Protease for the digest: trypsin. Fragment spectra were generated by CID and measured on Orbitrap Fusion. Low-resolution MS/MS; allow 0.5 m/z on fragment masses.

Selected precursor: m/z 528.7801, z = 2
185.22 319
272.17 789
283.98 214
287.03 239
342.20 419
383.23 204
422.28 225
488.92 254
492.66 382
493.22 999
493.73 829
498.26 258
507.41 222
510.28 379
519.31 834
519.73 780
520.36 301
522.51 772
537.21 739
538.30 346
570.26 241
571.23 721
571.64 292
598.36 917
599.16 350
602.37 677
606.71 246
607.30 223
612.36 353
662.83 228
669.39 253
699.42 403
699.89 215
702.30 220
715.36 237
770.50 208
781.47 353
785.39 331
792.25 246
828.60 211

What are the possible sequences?
TNAAQWLPR
Confidence: fairly confident
Competing matches: none close

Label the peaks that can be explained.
{"y2 +PR": 272.17, "y4 +WL": 571.23, "y5 +Q": 699.42, "y6 +A": 770.50, "b3 +TNA": 287.03, "b7": 785.39, "precursor-H2O^2+": 519.73}

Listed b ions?
b3 and b7.

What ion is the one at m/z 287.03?
m/z 287.03: b3, the first 3 residues (TNA), charge 1+.

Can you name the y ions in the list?
y2, y4, y5 and y6.

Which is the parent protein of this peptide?
H(+)-exporting diphosphatase (AB1Y20_016671, A0AB34IAJ1), residues 523 to 531.